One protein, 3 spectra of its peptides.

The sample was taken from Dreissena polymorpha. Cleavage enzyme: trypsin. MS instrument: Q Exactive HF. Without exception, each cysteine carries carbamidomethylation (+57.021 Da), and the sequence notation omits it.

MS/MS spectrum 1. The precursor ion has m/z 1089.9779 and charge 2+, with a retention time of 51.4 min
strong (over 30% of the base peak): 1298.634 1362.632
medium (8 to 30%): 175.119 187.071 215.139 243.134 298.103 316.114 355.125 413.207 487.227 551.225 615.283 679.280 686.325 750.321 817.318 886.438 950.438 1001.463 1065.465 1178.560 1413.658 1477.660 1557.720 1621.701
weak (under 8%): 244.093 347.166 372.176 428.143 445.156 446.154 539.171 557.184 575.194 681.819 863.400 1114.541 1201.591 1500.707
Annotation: y1 (175.119); internal EG (187.071); a2 (215.139); b2 (243.134); internal GEG (244.093); internal EEG-H2O (298.103); internal EEG (316.114); y3 (347.166); b3 (372.176); internal DPSI (413.207); internal EEGE (445.156); y5-CH4SO (487.227); y5 (551.225); y6-CH4SO (615.283); y6 (679.280); y13++ (681.819); y7-CH4SO (686.325); y7 (750.321); b8 (817.318); y8 (863.400); y9-CH4SO (886.438); y9 (950.438); y10-CH4SO (1001.463); y10 (1065.465); y11 (1178.560); y13-CH4SO (1298.634); y13 (1362.632); y14-CH4SO (1413.658); y14 (1477.660); y16-CH4SO (1557.720); y16 (1621.701)
Candidate: IEEGEGSDPSIDSLAQGM[Oxidation]GDR
Confidence: near certain, 99%
Not ruled out: none in contention

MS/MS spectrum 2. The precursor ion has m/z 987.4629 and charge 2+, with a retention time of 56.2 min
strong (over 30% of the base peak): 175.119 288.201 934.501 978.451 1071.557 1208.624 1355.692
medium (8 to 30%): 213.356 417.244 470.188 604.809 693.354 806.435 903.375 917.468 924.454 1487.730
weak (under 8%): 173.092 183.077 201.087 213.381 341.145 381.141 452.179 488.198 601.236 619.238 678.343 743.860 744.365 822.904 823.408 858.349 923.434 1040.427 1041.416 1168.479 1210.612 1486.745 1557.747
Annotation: a2 (173.092); y1 (175.119); b2-H2O (183.077); b2 (201.087); y2 (288.201); y3 (417.244); b8++ (452.179); b5-H2O (470.188); b5 (488.198); b6-H2O (601.236); y9++ (604.809); b6 (619.238); y10++ (678.343); y5 (693.354); y11++ (743.860); y11++ iso1 (744.365); y6 (806.435); y13++ (822.904); y13++ iso1 (823.408); b8 (903.375); y7-NH3 (917.468); y7 (934.501); precursor-H2O++ (978.451); b9 (1040.427); y8 (1071.557); b10 (1168.479); y9 (1208.624); y10 (1355.692); y11 (1486.745); y12 (1557.747)
Candidate: EAESAMFHHQLFEELR
Confidence: near certain, 99%
Not ruled out: none in contention

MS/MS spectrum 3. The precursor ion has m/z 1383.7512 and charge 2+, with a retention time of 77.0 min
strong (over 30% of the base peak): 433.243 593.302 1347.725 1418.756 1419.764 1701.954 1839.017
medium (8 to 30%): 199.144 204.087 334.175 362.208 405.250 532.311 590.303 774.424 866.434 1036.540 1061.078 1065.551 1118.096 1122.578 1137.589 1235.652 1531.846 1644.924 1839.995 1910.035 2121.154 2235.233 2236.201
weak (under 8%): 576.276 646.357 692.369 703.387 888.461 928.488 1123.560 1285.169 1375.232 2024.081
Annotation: b2 (199.144); internal VYA (334.175); b3 (362.208); a4 (405.250); b4 (433.243); b5 (532.311); y5-NH3 (576.276); internal PNAHGL (590.303); y5 (593.302); b6 (646.357); y6 (692.369); y8 (866.434); b9 (928.488); y10 (1036.540); y21++ (1061.078); b10 (1065.551); y22++ (1118.096); b11 (1122.578); y11 (1137.589); b12 (1235.652); y13 (1347.725); precursor-NH3++ (1375.232); y14 (1418.756); b14 (1419.764); y15 (1531.846); y16 (1644.924); y17 (1701.954); y18 (1839.017); y19 (1910.035); y20 (2024.081); y21 (2121.154)
Candidate: VVYAVNPNAHGLLAPITGISSVPSFSR
Confidence: near certain, 99%
Not ruled out: none in contention

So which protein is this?
Pyruvate kinase (DPMN_181123, A0A9D4I507).

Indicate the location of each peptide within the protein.
EAESAMFHHQLFEELR (436-451), VVYAVNPNAHGLLAPITGISSVPSFSR (579-605), IEEGEGSDPSIDSLAQGMGDR (606-626).

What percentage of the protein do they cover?
They account for 64 of the protein's 630 residues (10%).